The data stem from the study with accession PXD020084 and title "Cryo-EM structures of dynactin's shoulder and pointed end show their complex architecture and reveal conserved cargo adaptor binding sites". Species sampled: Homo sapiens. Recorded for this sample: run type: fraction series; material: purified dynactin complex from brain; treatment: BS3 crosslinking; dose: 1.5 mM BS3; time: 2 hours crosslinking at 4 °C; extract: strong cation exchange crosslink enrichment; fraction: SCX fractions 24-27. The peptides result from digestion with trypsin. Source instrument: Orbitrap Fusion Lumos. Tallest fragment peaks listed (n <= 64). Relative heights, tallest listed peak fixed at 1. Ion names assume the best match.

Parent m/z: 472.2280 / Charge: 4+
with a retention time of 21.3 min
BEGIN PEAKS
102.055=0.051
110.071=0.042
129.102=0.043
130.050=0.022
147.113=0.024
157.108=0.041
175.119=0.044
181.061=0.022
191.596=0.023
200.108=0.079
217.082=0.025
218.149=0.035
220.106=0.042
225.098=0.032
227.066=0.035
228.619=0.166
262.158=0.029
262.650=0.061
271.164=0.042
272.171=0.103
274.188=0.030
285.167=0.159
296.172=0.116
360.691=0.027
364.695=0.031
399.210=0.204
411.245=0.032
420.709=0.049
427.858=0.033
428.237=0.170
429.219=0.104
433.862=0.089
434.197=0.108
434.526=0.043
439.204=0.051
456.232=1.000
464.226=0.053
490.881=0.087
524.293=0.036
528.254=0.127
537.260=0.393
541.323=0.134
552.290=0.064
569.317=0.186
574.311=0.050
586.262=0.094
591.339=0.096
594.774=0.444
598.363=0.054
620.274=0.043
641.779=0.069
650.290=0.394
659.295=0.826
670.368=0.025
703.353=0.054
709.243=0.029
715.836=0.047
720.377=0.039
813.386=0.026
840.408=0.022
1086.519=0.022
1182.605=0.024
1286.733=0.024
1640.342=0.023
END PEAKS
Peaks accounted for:
- b4, 456.232
- y10^2+, 659.295
- y9^2+, 594.774
- y10-18^2+, 650.290
- y8^2+, 537.260
- b3, 399.210
- b5, 569.317
- a4, 428.237
- b4^2+, 228.619
- b2, 285.167
- a5, 541.323
- y8-18^2+, 528.254
- y4^2+, 296.172
- y6^2+, 429.219
- y2, 272.171
- y4, 591.339
- y9-17^2+, 586.262
- b3^2+, 200.108
- b5-17, 552.290
- y5-17, 703.353
- y7-17^2+, 464.226
- immonium E, 102.055
- b4-17, 439.204
- y4-17, 574.311
- y6-17^2+, 420.709
- y11^2+, 715.836
- y1, 175.119
- b4-17^2+, 220.106
- immonium H, 110.071
- y1-18, 157.108
- y5, 720.377
- y3-17, 411.245
- internal SH, 225.098
- y5^2+, 360.691
- b7, 813.386
- internal ES, 217.082
- b3-17^2+, 191.596
- y6-17, 840.408
Plausible peptides: {"RQNGIEDESHEYRPR": "high"}
Modifications: none
Chemical formula: C77H120N28O28
Cleavages seen: 11 of 14
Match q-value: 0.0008
Organism: Homo sapiens